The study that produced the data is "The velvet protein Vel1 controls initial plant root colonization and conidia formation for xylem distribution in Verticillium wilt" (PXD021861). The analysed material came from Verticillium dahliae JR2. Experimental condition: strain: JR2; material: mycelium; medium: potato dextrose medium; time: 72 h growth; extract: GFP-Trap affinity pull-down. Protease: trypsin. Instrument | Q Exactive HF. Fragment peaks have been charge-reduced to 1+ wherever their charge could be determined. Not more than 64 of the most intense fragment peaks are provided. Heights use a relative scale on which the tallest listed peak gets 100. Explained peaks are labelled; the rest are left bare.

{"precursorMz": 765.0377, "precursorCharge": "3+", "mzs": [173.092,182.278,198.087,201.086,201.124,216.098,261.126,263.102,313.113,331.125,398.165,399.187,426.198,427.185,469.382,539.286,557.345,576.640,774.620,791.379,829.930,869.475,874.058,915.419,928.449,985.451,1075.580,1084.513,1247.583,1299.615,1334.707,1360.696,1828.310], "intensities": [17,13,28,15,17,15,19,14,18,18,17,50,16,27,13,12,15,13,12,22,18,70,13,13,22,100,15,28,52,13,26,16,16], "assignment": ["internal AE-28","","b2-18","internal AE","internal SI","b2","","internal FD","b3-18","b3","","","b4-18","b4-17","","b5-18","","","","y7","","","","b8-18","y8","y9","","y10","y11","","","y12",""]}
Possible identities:
#1 QSDILFDNIYVGHSIEDAEK [90%]
Modifications: none
Elemental formula: C101H153N25O36
Share of listed intensity explained: 58%
Observed mass: 2292.091 Da
Specificity: one end was not made by the enzyme
Residues the ladder does not order: Q1-S2, I4-N8, S14-K20